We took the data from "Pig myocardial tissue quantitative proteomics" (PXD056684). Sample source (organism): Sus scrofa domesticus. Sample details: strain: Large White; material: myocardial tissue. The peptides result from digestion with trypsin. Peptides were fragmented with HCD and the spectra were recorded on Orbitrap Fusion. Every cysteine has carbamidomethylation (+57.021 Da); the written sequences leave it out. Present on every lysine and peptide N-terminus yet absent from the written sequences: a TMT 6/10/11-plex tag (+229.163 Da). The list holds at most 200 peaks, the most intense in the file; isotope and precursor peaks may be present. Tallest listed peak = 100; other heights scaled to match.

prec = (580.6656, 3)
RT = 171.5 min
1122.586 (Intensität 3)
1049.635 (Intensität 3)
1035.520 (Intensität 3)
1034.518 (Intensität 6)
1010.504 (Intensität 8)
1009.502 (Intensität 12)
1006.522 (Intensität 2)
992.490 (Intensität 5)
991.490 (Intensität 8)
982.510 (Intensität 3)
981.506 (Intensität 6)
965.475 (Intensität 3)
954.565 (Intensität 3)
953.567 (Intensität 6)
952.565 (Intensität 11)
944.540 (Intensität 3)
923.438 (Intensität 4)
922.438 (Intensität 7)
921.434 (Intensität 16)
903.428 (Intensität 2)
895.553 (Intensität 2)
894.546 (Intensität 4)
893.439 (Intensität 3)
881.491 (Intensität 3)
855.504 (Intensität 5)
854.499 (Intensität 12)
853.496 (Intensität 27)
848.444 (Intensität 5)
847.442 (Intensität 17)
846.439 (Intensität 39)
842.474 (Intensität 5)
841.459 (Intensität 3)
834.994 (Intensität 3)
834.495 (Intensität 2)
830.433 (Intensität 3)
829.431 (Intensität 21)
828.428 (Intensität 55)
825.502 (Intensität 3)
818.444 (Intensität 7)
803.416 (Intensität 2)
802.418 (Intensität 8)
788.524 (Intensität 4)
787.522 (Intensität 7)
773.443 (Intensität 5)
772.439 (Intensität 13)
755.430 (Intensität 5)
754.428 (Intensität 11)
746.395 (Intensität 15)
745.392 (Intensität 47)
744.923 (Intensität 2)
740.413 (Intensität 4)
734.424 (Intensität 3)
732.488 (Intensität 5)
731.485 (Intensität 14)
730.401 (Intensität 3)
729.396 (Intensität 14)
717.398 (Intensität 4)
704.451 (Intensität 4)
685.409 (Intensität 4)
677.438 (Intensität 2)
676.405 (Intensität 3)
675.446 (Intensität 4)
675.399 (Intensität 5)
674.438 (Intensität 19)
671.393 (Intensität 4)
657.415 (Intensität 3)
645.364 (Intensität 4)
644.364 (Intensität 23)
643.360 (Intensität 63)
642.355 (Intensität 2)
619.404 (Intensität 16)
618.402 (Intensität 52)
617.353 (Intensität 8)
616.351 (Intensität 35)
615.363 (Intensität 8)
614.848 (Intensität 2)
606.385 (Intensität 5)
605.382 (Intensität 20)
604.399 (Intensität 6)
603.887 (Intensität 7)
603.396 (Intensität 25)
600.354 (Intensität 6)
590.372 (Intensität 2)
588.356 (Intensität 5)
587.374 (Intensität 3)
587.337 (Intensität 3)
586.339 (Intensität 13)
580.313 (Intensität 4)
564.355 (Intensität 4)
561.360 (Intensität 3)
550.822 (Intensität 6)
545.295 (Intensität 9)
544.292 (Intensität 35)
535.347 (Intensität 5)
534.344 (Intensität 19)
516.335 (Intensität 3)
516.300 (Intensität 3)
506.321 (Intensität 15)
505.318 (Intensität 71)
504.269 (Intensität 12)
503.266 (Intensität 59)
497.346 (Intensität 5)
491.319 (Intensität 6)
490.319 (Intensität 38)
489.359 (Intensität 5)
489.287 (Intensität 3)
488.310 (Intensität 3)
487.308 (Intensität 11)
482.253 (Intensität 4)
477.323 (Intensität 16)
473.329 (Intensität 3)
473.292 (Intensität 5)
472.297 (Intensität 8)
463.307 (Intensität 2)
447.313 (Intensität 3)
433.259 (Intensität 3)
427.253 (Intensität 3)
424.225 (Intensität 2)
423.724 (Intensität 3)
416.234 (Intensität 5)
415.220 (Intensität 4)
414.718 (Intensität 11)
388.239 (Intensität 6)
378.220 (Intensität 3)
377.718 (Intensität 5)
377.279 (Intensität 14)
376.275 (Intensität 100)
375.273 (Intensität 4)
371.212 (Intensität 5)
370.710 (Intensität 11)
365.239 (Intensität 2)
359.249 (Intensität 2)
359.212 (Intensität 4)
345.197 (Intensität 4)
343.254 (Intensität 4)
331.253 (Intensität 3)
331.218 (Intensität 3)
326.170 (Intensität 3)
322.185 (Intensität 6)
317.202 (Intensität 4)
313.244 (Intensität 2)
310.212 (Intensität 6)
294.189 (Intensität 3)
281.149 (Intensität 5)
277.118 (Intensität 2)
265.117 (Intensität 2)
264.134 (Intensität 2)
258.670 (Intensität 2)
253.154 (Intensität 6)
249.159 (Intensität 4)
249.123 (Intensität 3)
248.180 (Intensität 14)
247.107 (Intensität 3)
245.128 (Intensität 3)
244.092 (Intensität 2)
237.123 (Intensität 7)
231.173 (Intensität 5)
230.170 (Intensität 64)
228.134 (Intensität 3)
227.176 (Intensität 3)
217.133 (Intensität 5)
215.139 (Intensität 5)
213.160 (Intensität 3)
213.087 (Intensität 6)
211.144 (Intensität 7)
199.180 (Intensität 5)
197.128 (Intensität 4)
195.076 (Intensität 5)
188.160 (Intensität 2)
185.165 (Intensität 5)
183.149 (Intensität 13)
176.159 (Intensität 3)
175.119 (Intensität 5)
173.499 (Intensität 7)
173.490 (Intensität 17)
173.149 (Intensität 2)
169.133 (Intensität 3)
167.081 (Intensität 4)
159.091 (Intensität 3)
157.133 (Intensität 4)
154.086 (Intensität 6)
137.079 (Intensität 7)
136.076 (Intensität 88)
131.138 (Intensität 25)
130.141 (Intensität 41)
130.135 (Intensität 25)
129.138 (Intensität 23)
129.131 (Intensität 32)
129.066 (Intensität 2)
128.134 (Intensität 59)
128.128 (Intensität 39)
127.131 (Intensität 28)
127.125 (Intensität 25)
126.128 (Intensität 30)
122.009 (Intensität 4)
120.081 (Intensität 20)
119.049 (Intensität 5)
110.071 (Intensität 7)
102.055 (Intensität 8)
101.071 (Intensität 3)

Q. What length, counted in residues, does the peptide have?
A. It contains 11 residues.

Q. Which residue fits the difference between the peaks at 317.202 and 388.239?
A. Gap: 71.037 | Match: alanine (A) | Residue mass: 71.037

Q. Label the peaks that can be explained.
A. immonium E (102.055); tag reporter (126.128); tag reporter (127.125); tag reporter (127.131); tag reporter (128.128); tag reporter (128.134); tag reporter (129.131); tag reporter (129.138); tag reporter (130.135); tag reporter (130.141); tag reporter (131.138); immonium Y (136.076); immonium Y M+1 (137.079); internal LL-CO (199.180); internal LL (227.176); whole tag (230.170); whole tag M+1 (231.173); internal TY-CO (237.123); internal TY-H2O (247.107); internal TY (265.117); b1 (317.202); y1-NH3 (359.249); y1 (376.275); y1 M+1 (377.279); b2 (388.239); y2-H2O (487.308); y2-H2O M+1 (488.310); b3 (503.266); b3 M+1 (504.269); y2 (505.318); y2 M+1 (506.321); a4 (588.356); b4 (616.351); b4 M+1 (617.353); y3 (618.402); y3 M+1 (619.404); a5 (717.398); y4 (731.485); y4 M+1 (732.488); b5 (745.392); b5 M+1 (746.395); a6 (818.444); b6-H2O (828.428); b6-H2O M+1 (829.431); b6-H2O M+2 (830.433); b6 (846.439); b6 M+1 (847.442); b6 M+2 (848.444); y5 (894.546); y5 M+1 (895.553); a7 (981.506); a7 M+1 (982.510); b7-H2O (991.490); b7-H2O M+1 (992.490); b7 (1009.502); b7 M+1 (1010.504); b8 (1122.586)

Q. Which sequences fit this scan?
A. SADIETYLLEK
Confidence: almost certain

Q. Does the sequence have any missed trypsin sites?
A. No, none.

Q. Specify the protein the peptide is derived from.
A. Myosin-2 (MYH2, Q9TV63), residues 263 to 273; it is shared, with other genes numbering 31.

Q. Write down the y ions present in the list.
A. y1, y2, y3, y4 and y5.

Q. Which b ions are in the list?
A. b1, b2, b3, b4, b5, b6, b7 and b8.